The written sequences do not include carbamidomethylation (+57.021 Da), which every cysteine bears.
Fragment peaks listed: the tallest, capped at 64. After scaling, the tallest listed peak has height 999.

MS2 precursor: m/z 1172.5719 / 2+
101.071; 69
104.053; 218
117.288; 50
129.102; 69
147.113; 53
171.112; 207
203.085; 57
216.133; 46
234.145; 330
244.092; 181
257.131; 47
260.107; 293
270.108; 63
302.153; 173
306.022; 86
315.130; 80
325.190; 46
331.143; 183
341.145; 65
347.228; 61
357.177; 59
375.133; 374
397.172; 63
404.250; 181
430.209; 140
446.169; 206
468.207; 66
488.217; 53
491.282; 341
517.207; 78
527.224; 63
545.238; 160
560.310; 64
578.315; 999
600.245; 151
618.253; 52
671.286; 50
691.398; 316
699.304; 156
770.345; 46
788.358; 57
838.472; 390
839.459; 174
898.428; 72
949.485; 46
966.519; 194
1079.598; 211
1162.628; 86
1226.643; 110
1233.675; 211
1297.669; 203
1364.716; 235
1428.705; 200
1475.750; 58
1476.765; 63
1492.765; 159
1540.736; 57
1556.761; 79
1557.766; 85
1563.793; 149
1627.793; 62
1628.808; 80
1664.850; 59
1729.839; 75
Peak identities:
  147.113 y1
  234.145 y2
  347.228 y3
  404.250 y4
  491.282 y5
  578.315 y6
  691.398 y7
  838.472 y8
  966.519 y9
  1079.598 y10
  1226.643 y11
  1297.669 y12
  1428.705 y13
  1556.761 y14
  1627.793 y15
  171.112 b2
  302.153 b3
  430.209 b4
  545.238 b5
  788.358 b8
  129.102 y1-H2O
  216.133 y2-H2O
  560.310 y6-H2O
  949.485 y9-NH3
  1233.675 y12-CH4SO
  1364.716 y13-CH4SO
  527.224 b5-H2O
  699.304 b7-H2O
  770.345 b8-H2O
  203.085 internal AM
  244.092 internal QD
  260.107 internal MQ
  315.130 internal QDA
  331.143 internal AMQ
  375.133 internal MQD
  446.169 internal AMQD
  101.071 imm. Q
  104.053 imm. M
  1557.766 y14 13C
  1628.808 y15 13C
Leading candidate: VAMQDATAQMAM[+15.9949]LQFISSGLSK, probability 99%
PTMs: oxidation on M12; Molecular formula: C99H166N26O33S3; Theoretical neutral mass: 2343.1273 Da; Mass error: +0.8 ppm; Intensity explained: 79%; Protein: Aconitate hydratase, mitochondrial (ACO2, Q99798); Organism: Homo sapiens

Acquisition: Origin (species): Homo sapiens. The sample: run type: fraction series; material: kidney cortex biopsy, pooled; fraction: gel slice 09. Digestion: trypsin. Spectra were acquired on Q Exactive HF.